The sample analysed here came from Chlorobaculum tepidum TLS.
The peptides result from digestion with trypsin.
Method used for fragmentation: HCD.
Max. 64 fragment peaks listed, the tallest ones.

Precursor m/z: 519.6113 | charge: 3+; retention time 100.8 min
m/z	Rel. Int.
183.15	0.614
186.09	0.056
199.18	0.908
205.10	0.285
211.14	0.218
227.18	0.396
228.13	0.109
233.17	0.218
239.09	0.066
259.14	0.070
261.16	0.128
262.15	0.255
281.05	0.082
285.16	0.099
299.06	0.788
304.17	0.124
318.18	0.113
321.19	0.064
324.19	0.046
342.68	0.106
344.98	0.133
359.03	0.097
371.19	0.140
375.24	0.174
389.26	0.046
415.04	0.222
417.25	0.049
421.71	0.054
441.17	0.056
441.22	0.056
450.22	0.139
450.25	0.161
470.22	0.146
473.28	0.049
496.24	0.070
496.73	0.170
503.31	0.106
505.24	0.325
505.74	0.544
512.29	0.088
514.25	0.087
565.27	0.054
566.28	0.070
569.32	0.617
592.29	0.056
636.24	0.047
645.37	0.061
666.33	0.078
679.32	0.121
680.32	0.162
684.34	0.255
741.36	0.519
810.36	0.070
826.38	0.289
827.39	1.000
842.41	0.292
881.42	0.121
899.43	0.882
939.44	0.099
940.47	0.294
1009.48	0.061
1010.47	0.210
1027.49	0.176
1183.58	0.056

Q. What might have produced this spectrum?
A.
1) ILFGVQGTGN[Deamidated]GHISR: 99%

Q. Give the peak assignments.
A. 186.09 (internal QG); 199.18 (a2); 205.10 (internal FG); 227.18 (b2); 228.13 (internal VQ); 233.17 (internal LF-CO); 261.16 (internal LF); 262.15 (y2); 285.16 (y5++); 304.17 (internal FGV); 318.18 (internal LFG); 342.68 (y6++); 371.19 (y7++); 375.24 (y3); 417.25 (internal LFGV); 421.71 (y8++); 441.22 (y9-H2O++); 450.22 (y9++); 505.24 (y10-H2O++); 505.74 (y10-NH3++); 512.29 (y4); 514.25 (y10++); 569.32 (y5); 592.29 (y12++); 666.33 (y6-H2O); 684.34 (y6); 741.36 (y7); 842.41 (y8); 881.42 (y9-H2O); 899.43 (y9); 1009.48 (y10-H2O); 1010.47 (y10-NH3); 1027.49 (y10); 1183.58 (y12)

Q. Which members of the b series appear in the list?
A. b2.

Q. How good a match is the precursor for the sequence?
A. Theory gives m/z 519.6108; the error is then +0.9 ppm.